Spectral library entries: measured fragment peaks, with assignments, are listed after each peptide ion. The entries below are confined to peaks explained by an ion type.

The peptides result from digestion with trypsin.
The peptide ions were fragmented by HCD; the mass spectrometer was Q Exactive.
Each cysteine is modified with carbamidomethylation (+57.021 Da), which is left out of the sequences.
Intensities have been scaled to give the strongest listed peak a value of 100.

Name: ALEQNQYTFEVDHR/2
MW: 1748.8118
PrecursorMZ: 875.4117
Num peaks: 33
157.133 27 a2
175.118 28 y1
185.128 28 b2
240.097 14 int. EQ-H2O
243.108 9 int. QN
258.107 13 int. EQ
312.176 100 y2
314.169 11 b3
427.203 27 y3
442.229 8 b4
526.272 21 y4
539.242 7 b5-NH3
556.270 12 b5
654.800 6 y10++
655.311 28 y5
667.301 11 b6-NH3
684.328 10 b6
709.822 10 y11-H2O++
710.318 21 y11-NH3++
718.828 12 y11++
774.341 14 y12-H2O++
783.349 17 y12++
802.379 33 y6
847.386 8 b7
866.894 38 prec-NH3++
903.427 63 y7
1066.489 59 y8
1177.525 8 y9-NH3
1194.548 25 y9
1291.565 6 y10-NH3
1308.589 38 y10
1436.648 10 y11
1565.695 6 y12
Confidence in the match: near certain, 99%